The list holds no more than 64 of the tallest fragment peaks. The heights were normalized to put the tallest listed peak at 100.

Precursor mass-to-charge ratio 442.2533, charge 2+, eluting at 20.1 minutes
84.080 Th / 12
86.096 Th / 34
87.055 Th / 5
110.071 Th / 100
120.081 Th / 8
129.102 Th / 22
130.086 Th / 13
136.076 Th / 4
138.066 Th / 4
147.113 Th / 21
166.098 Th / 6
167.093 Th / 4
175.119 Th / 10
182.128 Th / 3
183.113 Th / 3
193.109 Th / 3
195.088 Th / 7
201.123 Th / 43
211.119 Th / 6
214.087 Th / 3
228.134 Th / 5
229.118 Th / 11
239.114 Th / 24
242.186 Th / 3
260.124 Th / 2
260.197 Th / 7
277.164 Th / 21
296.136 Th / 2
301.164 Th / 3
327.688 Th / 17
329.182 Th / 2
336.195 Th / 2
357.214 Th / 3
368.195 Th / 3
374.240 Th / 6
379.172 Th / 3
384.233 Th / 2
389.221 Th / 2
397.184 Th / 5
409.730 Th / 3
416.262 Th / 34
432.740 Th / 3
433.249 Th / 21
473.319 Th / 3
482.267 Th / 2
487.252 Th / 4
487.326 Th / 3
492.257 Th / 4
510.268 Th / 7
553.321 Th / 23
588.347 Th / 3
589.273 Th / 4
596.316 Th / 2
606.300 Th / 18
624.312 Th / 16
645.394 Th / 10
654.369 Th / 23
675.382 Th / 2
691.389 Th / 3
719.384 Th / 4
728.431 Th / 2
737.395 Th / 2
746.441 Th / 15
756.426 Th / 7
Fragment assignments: 84.080 [imm. K-NH3] | 86.096 [imm. L/I] | 87.055 [imm. N] | 110.071 [imm. H] | 129.102 [y1-H2O] | 130.086 [y1-NH3] | 147.113 [y1] | 211.119 [a2] | 228.134 [internal LN] | 239.114 [b2] | 242.186 [y2-H2O] | 260.124 [internal TGT] | 260.197 [y2] | 296.136 [b3] | 329.182 [internal TLN] | 357.214 [y3-NH3] | 374.240 [y3] | 379.172 [b4-H2O] | 397.184 [b4] | 433.249 [p-H2O++] | 487.326 [y4] | 492.257 [b5-H2O] | 510.268 [b5] | 596.316 [a6] | 606.300 [b6-H2O] | 624.312 [b6] | 645.394 [y6] | 719.384 [b7-H2O] | 728.431 [y7-H2O] | 737.395 [b7] | 746.441 [y7]
Peptide candidates: {"HTGTLNIK": "99%"}
Formula: C38H66N12O12; Monoisotopic mass: 882.4923 Da; Precursor mass error: -0.3 ppm; Precursor neutral mass: 882.492 Da; Residues whose order the peaks leave open: none

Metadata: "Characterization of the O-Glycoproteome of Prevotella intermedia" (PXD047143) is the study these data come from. The sample was prepared from Prevotella intermedia ATCC 25611 = DSM 20706. Proteolytic enzyme: trypsin. Mass spectrometer used: Orbitrap Fusion Lumos.